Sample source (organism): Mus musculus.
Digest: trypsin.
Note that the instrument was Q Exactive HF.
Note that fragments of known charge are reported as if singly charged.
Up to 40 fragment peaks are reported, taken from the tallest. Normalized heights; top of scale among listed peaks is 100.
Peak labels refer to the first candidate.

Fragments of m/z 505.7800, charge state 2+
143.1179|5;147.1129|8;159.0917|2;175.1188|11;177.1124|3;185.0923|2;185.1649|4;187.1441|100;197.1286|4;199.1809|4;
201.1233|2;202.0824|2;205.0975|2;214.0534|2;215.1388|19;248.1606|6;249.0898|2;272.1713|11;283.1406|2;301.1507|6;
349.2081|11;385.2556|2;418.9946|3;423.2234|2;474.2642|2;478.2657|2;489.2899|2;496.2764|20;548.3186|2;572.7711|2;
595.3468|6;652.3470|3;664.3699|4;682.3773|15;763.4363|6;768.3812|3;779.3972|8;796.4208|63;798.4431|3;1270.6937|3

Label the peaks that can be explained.
147.1129 y1 | 248.1606 y2 | 349.2081 y3 | 496.2764 y4 | 595.3468 y5 | 682.3773 y6 | 796.4208 y7 | 215.1388 b2 | 478.2657 y4-H2O | 664.3699 y6-H2O | 779.3972 y7-NH3 | 197.1286 b2-H2O | 187.1441 a2 | 202.0824 NS internal | 283.1406 NSV-H2O internal | 301.1507 NSV internal

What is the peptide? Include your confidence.
TLNSVFTTK
Confidence: 99%
Also possible: nothing close

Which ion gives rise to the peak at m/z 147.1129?
At m/z 147.1129: y1, corresponding to the last residue (K), charge 1+.